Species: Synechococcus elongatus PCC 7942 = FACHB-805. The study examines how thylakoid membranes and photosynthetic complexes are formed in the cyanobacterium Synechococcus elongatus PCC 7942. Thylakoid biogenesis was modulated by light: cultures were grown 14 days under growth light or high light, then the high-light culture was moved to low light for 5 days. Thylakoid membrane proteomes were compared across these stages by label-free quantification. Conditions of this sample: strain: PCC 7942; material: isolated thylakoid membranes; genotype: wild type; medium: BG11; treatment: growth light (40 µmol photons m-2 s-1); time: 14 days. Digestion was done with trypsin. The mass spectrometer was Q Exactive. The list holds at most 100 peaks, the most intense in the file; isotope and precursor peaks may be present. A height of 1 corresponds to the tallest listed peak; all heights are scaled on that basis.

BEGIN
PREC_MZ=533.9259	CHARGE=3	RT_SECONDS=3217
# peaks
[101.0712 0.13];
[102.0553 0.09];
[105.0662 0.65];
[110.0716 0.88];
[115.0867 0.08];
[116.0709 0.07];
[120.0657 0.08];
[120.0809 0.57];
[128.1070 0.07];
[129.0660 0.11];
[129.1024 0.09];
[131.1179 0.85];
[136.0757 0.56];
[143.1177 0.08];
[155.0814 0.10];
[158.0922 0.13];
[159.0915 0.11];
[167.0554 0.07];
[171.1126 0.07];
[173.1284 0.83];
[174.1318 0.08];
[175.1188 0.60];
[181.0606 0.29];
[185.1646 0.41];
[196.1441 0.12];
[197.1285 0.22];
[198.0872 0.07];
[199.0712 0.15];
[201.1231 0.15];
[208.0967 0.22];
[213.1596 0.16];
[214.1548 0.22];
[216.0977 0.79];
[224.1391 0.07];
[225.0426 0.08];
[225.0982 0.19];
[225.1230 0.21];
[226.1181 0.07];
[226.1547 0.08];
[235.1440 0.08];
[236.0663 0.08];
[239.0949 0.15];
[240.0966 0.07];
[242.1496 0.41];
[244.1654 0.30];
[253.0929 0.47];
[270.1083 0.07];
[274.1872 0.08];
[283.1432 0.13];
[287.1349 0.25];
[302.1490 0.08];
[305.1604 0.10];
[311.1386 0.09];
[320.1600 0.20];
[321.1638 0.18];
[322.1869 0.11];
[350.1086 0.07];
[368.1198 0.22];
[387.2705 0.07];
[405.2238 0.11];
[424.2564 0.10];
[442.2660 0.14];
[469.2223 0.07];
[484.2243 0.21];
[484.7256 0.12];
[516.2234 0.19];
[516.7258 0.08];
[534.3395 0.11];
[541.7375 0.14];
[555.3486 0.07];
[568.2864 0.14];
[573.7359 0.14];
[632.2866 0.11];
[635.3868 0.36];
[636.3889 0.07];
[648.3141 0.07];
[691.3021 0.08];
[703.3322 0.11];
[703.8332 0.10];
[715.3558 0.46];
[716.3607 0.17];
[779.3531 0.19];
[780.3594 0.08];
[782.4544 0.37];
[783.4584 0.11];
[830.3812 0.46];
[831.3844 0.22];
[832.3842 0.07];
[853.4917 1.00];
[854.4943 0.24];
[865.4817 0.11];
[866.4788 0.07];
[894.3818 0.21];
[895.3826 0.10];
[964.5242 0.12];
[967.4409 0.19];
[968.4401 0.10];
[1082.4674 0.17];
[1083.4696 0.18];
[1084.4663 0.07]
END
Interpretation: LQLVDHDFYM(ox)FR
Confidence in the match: 0.99
Formula: C74H106N18O20S; Intensity explained: 41%; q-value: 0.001
Peak annotations: 175.1188 y1; 322.1869 y2; 469.2223 y3; 632.2866 y4; 779.3531 y5; 894.3818 y6; 516.2234 y7++; 573.7359 y8++; 242.1496 b2; 158.0922 y1-NH3; 305.1604 y2-NH3; 405.2238 y3-CH4SO; 568.2864 y4-CH4SO; 715.3558 y5-CH4SO; 830.3812 y6-CH4SO; 967.4409 y7-CH4SO; 484.2243 y7-CH4SO++; 1082.4674 y8-CH4SO; 541.7375 y8-CH4SO++; 224.1391 b2-H2O; 225.1230 b2-NH3; 214.1548 a2; 368.1198 internal-DHD; 101.0712 imm(Q); 110.0716 imm(H); 120.0809 imm(F); 136.0757 imm(Y); 484.7256 y7-CH4SO++ isotope; 516.7258 y7++ isotope; 716.3607 y5-CH4SO isotope; 780.3594 y5 isotope; 831.3844 y6-CH4SO isotope; 832.3842 y6-CH4SO 2nd isotope; 895.3826 y6 isotope; 968.4401 y7-CH4SO isotope; 1083.4696 y8-CH4SO isotope; 1084.4663 y8-CH4SO 2nd isotope